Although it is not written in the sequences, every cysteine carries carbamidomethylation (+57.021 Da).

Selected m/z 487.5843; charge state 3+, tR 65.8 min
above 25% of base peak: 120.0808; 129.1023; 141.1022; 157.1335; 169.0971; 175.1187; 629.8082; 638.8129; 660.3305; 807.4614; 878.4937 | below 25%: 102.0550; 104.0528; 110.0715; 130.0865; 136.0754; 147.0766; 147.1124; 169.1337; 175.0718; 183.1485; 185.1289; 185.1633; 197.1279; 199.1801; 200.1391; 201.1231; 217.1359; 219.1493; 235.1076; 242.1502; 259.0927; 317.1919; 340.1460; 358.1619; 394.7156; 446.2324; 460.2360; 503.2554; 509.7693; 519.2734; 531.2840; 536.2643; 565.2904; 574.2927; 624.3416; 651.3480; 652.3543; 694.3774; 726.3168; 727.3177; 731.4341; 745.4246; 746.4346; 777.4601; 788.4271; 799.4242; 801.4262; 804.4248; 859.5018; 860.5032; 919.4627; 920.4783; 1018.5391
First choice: AIEEVMKELQDR
Chance of being right: 0.99
Share of listed intensity explained: 38%
Cleavages seen: 8 of 11
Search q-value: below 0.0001
Measured neutral mass: 1459.731 Da
Order taken from the database: A1-I2, L9-D11
Ions assigned: y_1 (175.1187) | y_4 (531.2840) | y_5 (660.3305) | y_6 (788.4271) | y_6^2+ (394.7156) | y_7 (919.4627) | y_7^2+ (460.2360) | y_8 (1018.5391) | y_8^2+ (509.7693) | y_9^2+ (574.2927) | y_10^2+ (638.8129) | b_2 (185.1289) | b_7 (801.4262) | y_9-18^2+ (565.2904) | y_10-18^2+ (629.8082) | a_2 (157.1335) | int. EEV (358.1619) | immonium E (102.0550) | immonium M (104.0528)
Probable second peptide in the scan: AMHPVLEELKGQIGEAAR (4+, m/z 488.01): y_3 (317.1919) | b_3 (340.1460) | y_4 (446.2324) | y_5 (503.2554) | b_5 (536.2643)

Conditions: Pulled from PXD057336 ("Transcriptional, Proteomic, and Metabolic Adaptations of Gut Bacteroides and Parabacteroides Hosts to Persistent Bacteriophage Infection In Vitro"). Protease: trypsin. The peptide ions were fragmented by HCD; the mass spectrometer was Orbitrap Exploris 480.